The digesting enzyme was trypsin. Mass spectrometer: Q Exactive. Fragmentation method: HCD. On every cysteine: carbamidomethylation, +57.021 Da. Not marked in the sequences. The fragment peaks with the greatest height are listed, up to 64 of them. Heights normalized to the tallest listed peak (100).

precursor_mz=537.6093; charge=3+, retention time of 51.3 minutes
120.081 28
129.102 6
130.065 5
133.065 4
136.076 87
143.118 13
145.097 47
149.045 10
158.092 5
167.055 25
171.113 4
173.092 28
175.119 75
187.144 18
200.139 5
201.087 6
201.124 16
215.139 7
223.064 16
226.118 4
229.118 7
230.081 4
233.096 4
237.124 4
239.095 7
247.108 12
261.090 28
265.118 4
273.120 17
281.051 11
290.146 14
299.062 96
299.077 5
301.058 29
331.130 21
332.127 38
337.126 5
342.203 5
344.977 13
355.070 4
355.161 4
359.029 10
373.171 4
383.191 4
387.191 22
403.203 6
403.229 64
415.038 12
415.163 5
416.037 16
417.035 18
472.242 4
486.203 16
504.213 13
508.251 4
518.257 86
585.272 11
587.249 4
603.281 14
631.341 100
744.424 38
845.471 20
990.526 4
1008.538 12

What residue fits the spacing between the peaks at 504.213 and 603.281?
It works out to 99.068, which fits valine (V) (residue mass 99.068).

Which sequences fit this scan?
{"TAMEAVYTLLDIDR": "99%"}

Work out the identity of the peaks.
136.076: immonium Y; 143.118: internal AV-CO; 145.097: a2; 158.092: y1-NH3; 171.113: internal AV; 173.092: b2; 175.119: y1; 187.144: internal TL-CO; 201.087: internal EA; 201.124: internal LD-CO; 215.139: internal TL; 229.118: internal LD; 233.096: internal ME-CO; 237.124: internal YT-CO; 247.108: internal YT-H2O; 261.090: internal ME; 265.118: internal YT; 273.120: y2-NH3; 290.146: y2; 332.127: internal AME; 342.203: internal LLD; 403.229: y3; 415.163: b4-H2O; 486.203: b5-H2O; 504.213: b5; 518.257: y4; 585.272: b6-H2O; 603.281: b6; 631.341: y5; 744.424: y6; 845.471: y7; 990.526: y8-H2O; 1008.538: y8